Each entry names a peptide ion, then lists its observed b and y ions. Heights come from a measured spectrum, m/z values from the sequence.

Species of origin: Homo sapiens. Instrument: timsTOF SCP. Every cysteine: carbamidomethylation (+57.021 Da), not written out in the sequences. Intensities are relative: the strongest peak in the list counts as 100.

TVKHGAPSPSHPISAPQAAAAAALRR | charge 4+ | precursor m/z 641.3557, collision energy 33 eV
'331.220': 55 <y2+>; '364.730': 50 <y7++>; '466.277': 41 <b4+>;
'481.756': 98 <b10++>; '515.341': 44 <y4+>; '548.323': 56 <y11++>;
'550.286': 82 <b11++>; '583.841': 100 <y12++>; '586.378': 50 <y5+>;
'594.336': 55 <b6+>; '627.357': 24 <y13++>; '655.354': 53 <b13++>;
'657.415': 49 <y6+>; '683.899': 82 <y14++>; '732.426': 77 <y15++>;
'778.421': 42 <b8+>; '799.490': 29 <y8+>; '870.527': 23 <y9+>;
'1095.638': 50 <y11+>; '1099.564': 9 <b11+>

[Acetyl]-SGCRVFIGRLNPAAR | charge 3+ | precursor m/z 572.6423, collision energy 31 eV
'246.156': 31 <y2+>; '252.105': 27 <b4++>; '301.639': 59 <b5++>;
'317.193': 66 <y3+>; '375.174': 45 <b6++>; '399.241': 38 <y7++>;
'414.246': 79 <y4+>; '427.751': 42 <y8++>; '484.293': 100 <y9++>;
'503.203': 46 <b4+>; '528.289': 69 <y5+>; '538.277': 62 <b9++>;
'557.828': 47 <y10++>; '594.819': 47 <b10++>; '602.271': 42 <b5+>;
'607.362': 61 <y11++>; '641.373': 19 <y6+>; '651.840': 35 <b11++>;
'735.885': 45 <b13++>; '749.340': 55 <b6+>; '765.428': 25 <y13++>;
'771.404': 44 <b14++>; '862.424': 44 <b7+>; '919.445': 38 <b8+>

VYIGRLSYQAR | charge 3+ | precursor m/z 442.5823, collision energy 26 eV
'263.139': 34 <b2+>; '374.215': 20 <y3+>; '447.251': 20 <y7++>;
'475.762': 56 <y8++>; '476.766': 45 <b8++>; '532.304': 100 <y9++>;
'537.278': 16 <y4+>; '613.836': 68 <y10++>; '624.310': 11 <y5+>;
'737.394': 30 <y6+>

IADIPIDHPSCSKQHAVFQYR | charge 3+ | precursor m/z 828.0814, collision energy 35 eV
'300.155': 100 <b3+>; '413.239': 34 <b4+>; '466.241': 27 <y3+>;
'524.770': 34 <y8++>; '613.309': 11 <y4+>; '712.378': 25 <y5+>;
'738.403': 26 <b7+>; '781.885': 22 <b14++>; '783.415': 4 <y6+>;
'804.391': 11 <y13++>; '872.920': 24 <y14++>; '875.462': 25 <b8+>;
'920.474': 25 <y7+>; '930.434': 22 <y15++>; '1035.502': 18 <y17++>

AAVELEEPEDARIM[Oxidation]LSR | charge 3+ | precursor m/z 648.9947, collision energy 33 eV
'242.150': 40 <b3+>; '318.181': 12 <y5++>; '371.193': 33 <b4+>;
'431.750': 30 <y7++>; '484.277': 11 <b5+>; '489.263': 31 <y8++>;
'522.270': 4 <y4+>; '553.785': 28 <y9++>; '602.311': 90 <y10++>;
'613.319': 19 <b6+>; '635.354': 17 <y5+>; '666.832': 36 <y11++>;
'731.354': 100 <y12++>; '742.362': 7 <b7+>; '787.896': 68 <y13++>;
'791.456': 11 <y6+>; '842.417': 10 <b15++>; '852.417': 50 <y14++>;
'862.493': 14 <y7+>; '901.951': 38 <y15++>; '977.520': 3 <y8+>

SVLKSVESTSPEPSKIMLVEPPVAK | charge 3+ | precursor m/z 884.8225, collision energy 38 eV
'218.150': 24 <y2+>; '300.192': 10 <b3+>; '317.218': 19 <y3+>;
'414.271': 42 <y4+>; '428.287': 27 <b4+>; '511.324': 100 <y5+>;
'515.319': 54 <b5+>; '558.301': 6 <b11++>; '612.873': 9 <y11++>;
'614.387': 10 <b6+>; '640.366': 34 <y6+>; '656.389': 28 <y12++>;
'704.915': 43 <y13++>; '739.435': 38 <y7+>; '743.430': 24 <b7+>;
'778.912': 26 <b15++>; '817.963': 41 <y15++>; '830.462': 10 <b8+>;
'835.454': 69 <b16++>; '852.519': 40 <y8+>; '861.479': 25 <y16++>;
'931.509': 29 <b9+>; '955.519': 24 <y18++>; '957.516': 21 <b18++>;
'983.559': 35 <y9+>; '1018.542': 23 <b10+>; '1069.574': 19 <y20++>;
'1071.572': 22 <b20++>; '1096.643': 48 <y10+>; '1113.090': 12 <y21++>;
'1244.637': 12 <b12+>

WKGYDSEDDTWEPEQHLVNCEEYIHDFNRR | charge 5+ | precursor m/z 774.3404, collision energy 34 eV
'296.669': 89 <y4++>; '315.182': 67 <b2+>; '445.263': 38 <y3+>;
'479.254': 85 <y7++>; '491.201': 100 <b8++>; '535.266': 47 <b4+>;
'548.715': 63 <b9++>; '592.331': 75 <y4+>; '599.238': 74 <b10++>;
'625.307': 71 <y9++>; '650.293': 37 <b5+>; '707.358': 27 <y5+>;
'737.325': 42 <b6+>; '756.799': 46 <b12++>; '769.844': 63 <y11++>;
'826.865': 37 <y12++>; '866.368': 58 <b7+>; '876.400': 60 <y13++>;
'932.942': 57 <y14++>; '981.395': 20 <b8+>; '1001.471': 46 <y15++>;
'1065.500': 9 <y16++>; '1096.422': 30 <b9+>; '1197.469': 25 <b10+>

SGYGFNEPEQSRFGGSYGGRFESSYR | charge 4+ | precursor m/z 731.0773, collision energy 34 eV
'308.124': 87 <b3+>; '321.148': 35 <y5++>; '365.146': 69 <b4+>;
'425.214': 45 <y3+>; '512.214': 30 <b5+>; '512.246': 48 <y4+>;
'529.754': 6 <y9++>; '626.257': 14 <b6+>; '641.289': 11 <y5+>;
'683.313': 7 <y12++>; '711.823': 34 <y13++>; '755.299': 13 <b7+>;
'785.358': 28 <y14++>; '807.353': 100 <b15++>

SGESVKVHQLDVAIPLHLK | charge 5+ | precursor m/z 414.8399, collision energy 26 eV
'274.103': 93 <b3+>; '304.200': 58 <y5++>; '397.256': 72 <y3+>;
'460.204': 65 <b5+>; '510.340': 61 <y4+>; '533.288': 54 <b10++>;
'588.299': 56 <b6+>; '590.801': 100 <b11++>; '607.393': 46 <y5+>;
'687.367': 51 <b7+>; '720.477': 49 <y6+>; '791.514': 39 <y7+>;
'824.426': 21 <b8+>